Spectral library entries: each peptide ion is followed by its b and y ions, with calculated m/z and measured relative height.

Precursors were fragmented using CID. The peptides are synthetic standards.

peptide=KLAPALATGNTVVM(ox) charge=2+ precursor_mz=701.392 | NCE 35
242.186 2 b2+
265.122 39 y2+
313.223 24 b3+
364.190 4 y3+
410.276 1 b4+
412.255 2 b9++
465.238 5 y4+
481.313 8 b5+
519.801 3 b11++
569.335 12 b12++
579.281 2 y5+
594.397 45 b6+
618.869 37 b13++
636.302 19 y6+
665.434 57 b7+
737.350 45 y7+
766.482 24 b8+
808.387 38 y8+
823.504 4 b9+
921.471 10 y9+
937.547 9 b10+
992.508 2 y10+
1038.594 14 b11+
1089.561 73 y11+
1137.663 100 b12+
1160.598 13 y12+
1236.731 68 b13+
1273.682 1 y13+

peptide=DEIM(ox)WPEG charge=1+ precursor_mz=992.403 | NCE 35
302.135 3 y3+
358.161 2 b3+
488.214 16 y4+
505.196 17 b4+
635.249 12 y5+
691.276 100 b5+
748.333 6 y6+
788.328 7 b6+
877.376 1 y7+
917.371 15 b7+

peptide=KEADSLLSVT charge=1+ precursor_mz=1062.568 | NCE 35
329.182 1 b3+
419.250 1 y4+
444.209 4 b4+
531.241 2 b5+
532.334 1 y5+
619.366 1 y6+
644.325 7 b6+
734.393 1 y7+
757.409 27 b7+
805.430 1 y8+
844.441 17 b8+
934.473 1 y9+
943.509 100 b9+

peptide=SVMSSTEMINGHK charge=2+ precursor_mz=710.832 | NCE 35
284.172 1 y2+
318.148 4 b3+
341.193 3 y3+
350.184 1 y6++
405.180 5 b4+
414.705 1 y7++
455.236 16 y4+
465.229 1 y8++
492.212 1 b5+
508.745 4 y9++
552.261 19 y10++
568.320 16 y5+
593.260 1 b6+
617.781 100 y11++
637.779 1 b12++
667.316 5 y12++
699.361 21 y6+
722.303 1 b7+
828.403 19 y7+
853.343 3 b8+
929.451 26 y8+
966.427 3 b9+
1016.483 24 y9+
1080.470 2 b10+
1103.515 35 y10+
1137.491 1 b11+
1234.555 21 y11+
1274.550 8 b12+

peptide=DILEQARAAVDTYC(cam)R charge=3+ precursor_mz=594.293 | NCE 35
175.119 1 y1+
229.118 13 b2+
249.610 1 y3++
300.134 2 y4++
335.150 6 y2+
342.202 4 b3+
357.647 3 y5++
407.182 6 y6++
413.725 6 b7++
442.700 1 y7++
449.243 16 b8++
471.245 13 b4+
478.219 6 y8++
484.762 59 b9++
498.213 22 y3+
534.296 74 b10++
556.269 6 y9++
599.261 11 y4+
599.304 11 b5+
642.333 27 b12++
655.817 9 y11++
670.341 4 b6+
714.288 52 y5+
720.338 17 y12++
723.865 5 b13++
776.880 100 y13++
803.880 12 b14++
813.356 23 y6+
826.442 4 b7+
833.422 1 y14++
884.393 2 y7+
897.479 4 b8+
955.430 4 y8+
968.516 19 b9+
1067.584 4 b10+
1111.531 1 y9+
1182.568 1 y10+
1182.611 1 b11+

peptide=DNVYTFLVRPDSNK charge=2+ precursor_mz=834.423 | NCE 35
230.077 1 b2+
261.156 1 y2+
329.146 17 b3+
348.188 34 y3+
408.222 1 y7++
463.215 2 y4+
464.764 1 y8++
492.209 4 b4+
538.298 4 y9++
560.267 53 y5+
588.822 18 y10++
593.257 8 b5+
603.319 1 b10++
670.354 39 y11++
704.349 2 b12++
716.369 100 y6+
719.888 26 y12++
740.325 10 b6+
761.370 2 b13++
776.910 98 y13++
815.437 60 y7+
853.409 11 b7+
928.521 58 y8+
952.477 11 b8+
1075.589 69 y9+
1108.579 97 b9+
1176.637 68 y10+
1205.631 5 b10+
1320.658 75 b11+
1339.700 39 y11+
1407.690 6 b12+
1438.769 3 y12+
1521.733 10 b13+

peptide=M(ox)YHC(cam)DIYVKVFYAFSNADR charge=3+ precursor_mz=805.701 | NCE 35
238.117 1 y4++
290.146 2 y2+
311.106 4 b2+
355.167 2 y6++
361.183 2 y3+
362.115 2 b5++
448.165 9 b3+
472.217 6 y8++
475.226 12 y4+
500.189 12 b7++
549.723 10 b8++
562.258 27 y5+
595.285 7 y10++
608.196 14 b4+
613.770 16 b9++
659.333 30 y11++
663.305 57 b10++
709.326 100 y6+
723.223 48 b5+
736.839 35 b11++
780.363 91 y7+
790.399 54 y13++
818.370 10 b12++
836.307 30 b6+
846.941 23 y14++
853.889 22 b13++
904.454 14 y15++
927.423 22 b14++
943.427 82 y8+
970.939 22 b15++
984.470 42 y16++
999.370 39 b7+
1027.961 12 b16++
1052.999 36 y17++
1063.479 10 b17++
1090.495 87 y9+
1098.438 94 b8+
1120.993 20 b18++
1134.531 14 y18++
1189.564 39 y10+
1226.533 9 b9+
1317.659 5 y11+
1325.602 3 b10+
1416.727 1 y12+
1472.670 2 b11+
1579.790 2 y13+

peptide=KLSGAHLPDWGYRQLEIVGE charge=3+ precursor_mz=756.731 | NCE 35
229.142 1 b5++
242.186 1 b2+
297.672 1 b6++
304.150 4 y3+
329.218 1 b3+
354.214 1 b7++
417.234 1 y4+
457.277 1 b5+
460.253 3 b9++
472.264 1 y8++
546.277 1 y5+
553.293 1 b10++
581.804 1 b11++
582.306 1 y10++
594.336 1 b6+
659.361 1 y6+
663.336 2 b12++
675.346 1 y11++
707.420 13 b7+
732.859 1 y12++
741.386 2 b13++
781.386 3 y13++
787.420 1 y7+
804.473 1 b8+
805.415 2 b14++
837.928 2 y14++
861.957 5 b15++
906.457 1 y15++
919.500 2 b9+
926.479 37 b16++
943.521 1 y8+
970.487 1 y17++
983.021 100 b17++
1014.003 3 y18++
1032.555 72 b18++
1061.066 24 b19++
1070.545 10 y19++
1105.579 1 b10+
1106.584 1 y9+
1162.600 1 b11+
1163.605 1 y10+
1325.664 1 b12+
1349.685 1 y11+
1464.712 1 y12+
1561.765 1 y13+
1674.849 1 y14+